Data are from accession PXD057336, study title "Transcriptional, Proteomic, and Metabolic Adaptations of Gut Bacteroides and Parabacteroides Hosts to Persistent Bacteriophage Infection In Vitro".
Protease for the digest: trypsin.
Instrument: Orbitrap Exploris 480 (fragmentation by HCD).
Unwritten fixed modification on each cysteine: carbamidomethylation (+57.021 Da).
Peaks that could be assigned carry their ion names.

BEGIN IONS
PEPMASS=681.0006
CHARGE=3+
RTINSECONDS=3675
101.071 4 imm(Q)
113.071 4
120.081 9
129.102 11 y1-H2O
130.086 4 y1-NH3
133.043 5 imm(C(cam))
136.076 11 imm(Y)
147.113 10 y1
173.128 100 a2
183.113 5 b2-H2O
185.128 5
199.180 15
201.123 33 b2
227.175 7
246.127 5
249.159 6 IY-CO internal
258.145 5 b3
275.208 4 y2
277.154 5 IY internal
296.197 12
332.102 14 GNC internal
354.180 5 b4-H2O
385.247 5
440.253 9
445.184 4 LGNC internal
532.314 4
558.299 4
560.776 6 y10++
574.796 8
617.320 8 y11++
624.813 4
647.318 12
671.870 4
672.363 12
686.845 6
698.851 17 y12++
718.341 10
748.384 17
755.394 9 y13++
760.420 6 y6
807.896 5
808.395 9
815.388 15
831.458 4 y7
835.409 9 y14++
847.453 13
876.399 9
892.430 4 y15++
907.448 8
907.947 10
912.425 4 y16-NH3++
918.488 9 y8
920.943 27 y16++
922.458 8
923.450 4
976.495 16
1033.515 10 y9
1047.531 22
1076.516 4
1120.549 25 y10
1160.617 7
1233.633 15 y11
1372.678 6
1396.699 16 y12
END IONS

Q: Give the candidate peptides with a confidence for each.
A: SLGNCIYLSDSADEIQKK
Estimated confidence: high

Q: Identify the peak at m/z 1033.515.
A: The ion y9 accounts for m/z 1033.515: the last 9 residues (DSADEIQKK), charge 1+.

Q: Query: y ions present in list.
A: y1, y2, y6, y7, y8, y9, y10, y11, y12, y13, y14, y15 and y16.

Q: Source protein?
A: Tryptophan--tRNA ligase (trpS2, A0A6N2XF02, Bacteroides intestinalis), residues 207 to 224 (not unique: other genes encoding it, 1).